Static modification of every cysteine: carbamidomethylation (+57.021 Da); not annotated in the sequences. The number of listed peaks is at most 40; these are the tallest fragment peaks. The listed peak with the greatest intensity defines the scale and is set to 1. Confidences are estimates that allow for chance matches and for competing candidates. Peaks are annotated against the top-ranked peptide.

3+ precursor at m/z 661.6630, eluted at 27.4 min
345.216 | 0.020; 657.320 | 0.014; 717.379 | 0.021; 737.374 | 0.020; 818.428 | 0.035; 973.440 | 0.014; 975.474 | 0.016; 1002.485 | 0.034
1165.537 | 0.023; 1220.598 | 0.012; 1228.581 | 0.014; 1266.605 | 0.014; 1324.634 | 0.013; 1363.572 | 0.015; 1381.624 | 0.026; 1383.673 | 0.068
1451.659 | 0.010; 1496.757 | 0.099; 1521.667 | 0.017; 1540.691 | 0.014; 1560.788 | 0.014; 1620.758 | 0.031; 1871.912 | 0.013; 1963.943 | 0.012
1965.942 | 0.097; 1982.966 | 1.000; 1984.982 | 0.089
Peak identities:
y3	345.22
y7	717.38
y8	818.43
y12	1383.67
y13	1496.76
y16	1871.91
b6	737.37
b8	1002.49
b9	1165.54
b10	1266.61
b11	1381.62
y11-H2O	1228.58
b13-H2O	1521.67
b14-H2O	1620.76
precursor	1982.97
Candidate: [Gln->pyro-Glu]-QFEVLHQHYTDASVPTK (confidence 0.99)
PTMs: cyclisation to pyroglutamate on the N-terminus; Error: +6.9 ppm; Matched intensity: 82%; Neutral mass: 1981.967 Da; Residues whose order the peaks leave open: F2-V4, Q7-H8, A12-V14, P15-K17

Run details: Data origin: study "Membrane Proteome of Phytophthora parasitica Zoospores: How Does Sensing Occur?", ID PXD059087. Sample source (organism): Phytophthora nicotianae. Experimental condition: material: zoospore flagella membrane fraction; time: zoospore stage; medium: V8 liquid medium, then 2% water agar for 7 days, zoospores released in water; extract: membrane-enriched (Mem-PER), SDS-PAGE gel band in-gel tryptic digest. Digestion enzyme: trypsin. Mass spectrometer used: timsTOF Pro.